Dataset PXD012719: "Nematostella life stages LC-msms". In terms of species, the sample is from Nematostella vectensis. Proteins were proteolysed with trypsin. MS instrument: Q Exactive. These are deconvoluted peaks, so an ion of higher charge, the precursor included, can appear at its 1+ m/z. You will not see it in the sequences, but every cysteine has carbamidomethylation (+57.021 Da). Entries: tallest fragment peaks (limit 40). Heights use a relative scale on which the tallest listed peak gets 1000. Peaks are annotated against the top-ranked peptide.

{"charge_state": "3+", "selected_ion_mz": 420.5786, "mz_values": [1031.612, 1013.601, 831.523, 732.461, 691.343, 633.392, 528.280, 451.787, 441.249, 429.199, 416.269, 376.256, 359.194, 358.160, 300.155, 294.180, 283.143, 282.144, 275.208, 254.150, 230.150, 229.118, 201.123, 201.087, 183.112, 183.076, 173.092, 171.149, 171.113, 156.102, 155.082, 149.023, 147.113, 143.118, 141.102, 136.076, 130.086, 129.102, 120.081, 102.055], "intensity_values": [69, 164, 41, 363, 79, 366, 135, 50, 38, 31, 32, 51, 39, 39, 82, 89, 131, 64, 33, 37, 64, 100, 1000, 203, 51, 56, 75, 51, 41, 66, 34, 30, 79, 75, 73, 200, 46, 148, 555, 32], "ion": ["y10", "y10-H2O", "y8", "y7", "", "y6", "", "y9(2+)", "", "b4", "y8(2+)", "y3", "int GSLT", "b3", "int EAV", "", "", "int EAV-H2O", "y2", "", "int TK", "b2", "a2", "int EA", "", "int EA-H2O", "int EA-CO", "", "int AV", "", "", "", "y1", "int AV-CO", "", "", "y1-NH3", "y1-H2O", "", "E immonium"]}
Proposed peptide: DIEAVVGSLTKK
Match probability: 99%
Elemental formula: C55H98N14O19 | Calculated monoisotopic mass: 1258.7133 Da | Taxon: Nematostella vectensis | Measured neutral mass: 1258.714 Da | Residues whose order the peaks leave open: D1-I2, G7-L9